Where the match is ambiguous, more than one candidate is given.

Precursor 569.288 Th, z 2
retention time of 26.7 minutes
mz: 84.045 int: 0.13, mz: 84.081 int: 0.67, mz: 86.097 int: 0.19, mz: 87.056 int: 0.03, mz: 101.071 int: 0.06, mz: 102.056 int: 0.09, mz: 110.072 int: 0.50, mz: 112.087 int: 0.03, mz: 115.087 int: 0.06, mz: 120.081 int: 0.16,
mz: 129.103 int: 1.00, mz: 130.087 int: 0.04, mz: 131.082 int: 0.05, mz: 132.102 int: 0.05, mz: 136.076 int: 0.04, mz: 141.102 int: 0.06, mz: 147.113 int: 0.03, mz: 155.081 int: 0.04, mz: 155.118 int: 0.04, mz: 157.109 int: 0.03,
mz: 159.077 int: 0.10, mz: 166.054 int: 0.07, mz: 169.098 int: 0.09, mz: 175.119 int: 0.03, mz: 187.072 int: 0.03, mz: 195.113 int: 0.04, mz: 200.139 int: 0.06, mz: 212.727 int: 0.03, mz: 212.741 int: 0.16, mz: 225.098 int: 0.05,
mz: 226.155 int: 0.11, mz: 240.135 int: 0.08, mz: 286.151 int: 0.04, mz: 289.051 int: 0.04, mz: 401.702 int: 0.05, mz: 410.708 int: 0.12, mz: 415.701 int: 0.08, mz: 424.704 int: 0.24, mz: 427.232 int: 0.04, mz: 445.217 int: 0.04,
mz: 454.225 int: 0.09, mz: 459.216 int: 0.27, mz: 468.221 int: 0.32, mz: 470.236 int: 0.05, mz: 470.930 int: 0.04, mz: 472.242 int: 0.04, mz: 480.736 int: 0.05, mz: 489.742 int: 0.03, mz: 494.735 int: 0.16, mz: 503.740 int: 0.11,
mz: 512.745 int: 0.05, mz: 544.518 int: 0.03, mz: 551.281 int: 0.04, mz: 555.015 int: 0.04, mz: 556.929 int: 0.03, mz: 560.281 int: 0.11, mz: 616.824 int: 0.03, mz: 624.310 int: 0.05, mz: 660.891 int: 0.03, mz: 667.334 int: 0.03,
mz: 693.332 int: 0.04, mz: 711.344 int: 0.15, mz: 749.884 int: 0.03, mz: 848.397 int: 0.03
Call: REPSPGSHSAL, probability 0.99
Mods: none; Intensity explained: 40%; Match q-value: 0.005; Protein: Centrosomal protein of 72 kDa (CEP72, Q9P209); Residues whose order the peaks leave open: R1-E2, P3-S4, P5-G6
Peak annotations:
immonium E-H2O: 84.045
immonium L/I: 86.097
immonium E: 102.056
immonium H: 110.072
immonium R-NH3: 112.087
y(1): 132.102
b(2): 286.151
b(8)-H2O²⁺: 415.701
b(8)²⁺: 424.704
y(4): 427.232
b(9)-H2O²⁺: 459.216
b(9)²⁺: 468.221
b(4): 470.236
b(10)-H2O²⁺: 494.735
b(10)²⁺: 503.740
p-H2O²⁺: 560.281
b(6): 624.310
b(7)-H2O: 693.332
b(7): 711.344
b(8): 848.397

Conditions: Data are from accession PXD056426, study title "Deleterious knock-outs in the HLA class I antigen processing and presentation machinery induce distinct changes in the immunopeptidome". Sample: Homo sapiens. Experimental condition: strain: HAP1; material: cultured cells; extract: HLA class I immunopeptides (W6/32 immunoprecipitation). The analysis was done without digesting the sample with a protease. These are HCD spectra acquired on Q Exactive HF.